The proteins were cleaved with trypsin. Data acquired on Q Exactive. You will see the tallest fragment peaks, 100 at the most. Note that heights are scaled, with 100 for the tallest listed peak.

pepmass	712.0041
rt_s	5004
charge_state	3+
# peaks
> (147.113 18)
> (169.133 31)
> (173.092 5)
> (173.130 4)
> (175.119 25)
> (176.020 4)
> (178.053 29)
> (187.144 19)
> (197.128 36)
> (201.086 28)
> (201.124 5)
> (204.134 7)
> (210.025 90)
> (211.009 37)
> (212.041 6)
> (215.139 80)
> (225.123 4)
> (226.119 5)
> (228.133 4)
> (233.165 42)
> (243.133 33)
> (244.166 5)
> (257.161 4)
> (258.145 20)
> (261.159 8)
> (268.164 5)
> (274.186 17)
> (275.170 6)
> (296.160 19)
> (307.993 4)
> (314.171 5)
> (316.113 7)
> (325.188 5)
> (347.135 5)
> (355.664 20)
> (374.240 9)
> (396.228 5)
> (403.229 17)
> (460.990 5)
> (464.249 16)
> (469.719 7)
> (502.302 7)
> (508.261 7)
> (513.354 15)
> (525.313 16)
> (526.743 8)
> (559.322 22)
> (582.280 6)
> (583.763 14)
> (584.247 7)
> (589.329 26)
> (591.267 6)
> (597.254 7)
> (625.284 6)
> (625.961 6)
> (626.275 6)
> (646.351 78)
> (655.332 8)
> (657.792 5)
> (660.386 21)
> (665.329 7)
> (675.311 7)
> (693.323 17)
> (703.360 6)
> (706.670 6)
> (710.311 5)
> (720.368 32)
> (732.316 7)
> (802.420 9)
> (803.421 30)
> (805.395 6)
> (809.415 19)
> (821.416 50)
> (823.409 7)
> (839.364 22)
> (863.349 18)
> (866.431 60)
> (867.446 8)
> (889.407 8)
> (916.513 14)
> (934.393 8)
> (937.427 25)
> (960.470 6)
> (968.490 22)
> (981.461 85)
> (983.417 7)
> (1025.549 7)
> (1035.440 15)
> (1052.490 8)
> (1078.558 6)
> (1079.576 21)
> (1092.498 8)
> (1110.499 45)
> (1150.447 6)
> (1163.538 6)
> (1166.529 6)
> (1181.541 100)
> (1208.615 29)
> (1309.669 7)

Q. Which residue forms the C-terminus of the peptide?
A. K, that is, lysine.

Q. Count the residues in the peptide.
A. Number of residues: 20.

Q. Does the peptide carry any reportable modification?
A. No modification to report.

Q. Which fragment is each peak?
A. y1 +K 147.113 | y2 +Q 275.170 | y3 +V 374.240 | y4 +Q 502.302 | y5 +S 589.329 | y6 +M 720.368 | y7 +T 821.416 | y8 +F 968.490 | b6 508.261 | b8 +SD 710.311 | b8²⁺ 355.664 | b9 +L 823.409 | b10²⁺ +D 469.719 | b11 +N 1052.490 | b11²⁺ 526.743 | b12 +N 1166.529 | b12²⁺ 583.763 | y2-H2O 257.161 | y2-NH3 258.145 | y7-H2O 803.421 | y17-H2O²⁺ 937.427 | b3-NH3 226.119 | b9-H2O 805.395 | b11-NH3 1035.440 | internal MSQ 347.135

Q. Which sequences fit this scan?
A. KGGAGHSDLDNNFTMSQVQK [confident]

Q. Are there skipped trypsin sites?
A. 1 left uncut: after K1.

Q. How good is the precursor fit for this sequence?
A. That is an error of -0.2 ppm, since the calculated m/z is 712.0042.

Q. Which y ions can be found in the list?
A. y1, y2, y3, y4, y5, y6, y7 and y8.